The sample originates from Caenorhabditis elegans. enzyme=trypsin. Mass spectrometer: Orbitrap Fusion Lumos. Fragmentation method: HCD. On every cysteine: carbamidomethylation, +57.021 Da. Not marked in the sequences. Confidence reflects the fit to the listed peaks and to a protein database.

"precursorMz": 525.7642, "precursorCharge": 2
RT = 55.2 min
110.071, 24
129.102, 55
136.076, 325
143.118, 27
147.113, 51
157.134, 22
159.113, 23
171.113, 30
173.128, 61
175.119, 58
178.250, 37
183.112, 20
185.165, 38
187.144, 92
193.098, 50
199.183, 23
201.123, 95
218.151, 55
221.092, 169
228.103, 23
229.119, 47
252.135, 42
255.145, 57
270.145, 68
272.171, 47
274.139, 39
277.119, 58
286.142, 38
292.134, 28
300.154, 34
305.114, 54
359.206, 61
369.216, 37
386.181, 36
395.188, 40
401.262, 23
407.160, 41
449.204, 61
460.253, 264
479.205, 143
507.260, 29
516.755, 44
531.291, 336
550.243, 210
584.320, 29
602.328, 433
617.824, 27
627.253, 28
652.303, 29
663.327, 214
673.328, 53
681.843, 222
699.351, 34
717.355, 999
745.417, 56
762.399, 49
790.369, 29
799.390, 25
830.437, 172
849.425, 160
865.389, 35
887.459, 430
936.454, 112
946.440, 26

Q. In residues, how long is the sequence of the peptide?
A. It contains 10 residues.

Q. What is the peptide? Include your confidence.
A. YGIDAATSPR (confidence 0.99)

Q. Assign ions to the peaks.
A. {"136.076": "imm Y", "143.118": "internal GI-CO", "171.113": "internal GI", "175.119": "y1+", "193.098": "a2+", "201.123": "internal ID-CO", "221.092": "b2+", "229.119": "internal ID", "255.145": "y2-NH3+", "272.171": "y2+", "286.142": "internal GID", "300.154": "internal IDA", "359.206": "y3+", "449.204": "b4+", "460.253": "y4+", "516.755": "parent-H2O++", "531.291": "y5+", "584.320": "y6-H2O+", "602.328": "y6+", "699.351": "y7-H2O+", "717.355": "y7+", "830.437": "y8+", "887.459": "y9+"}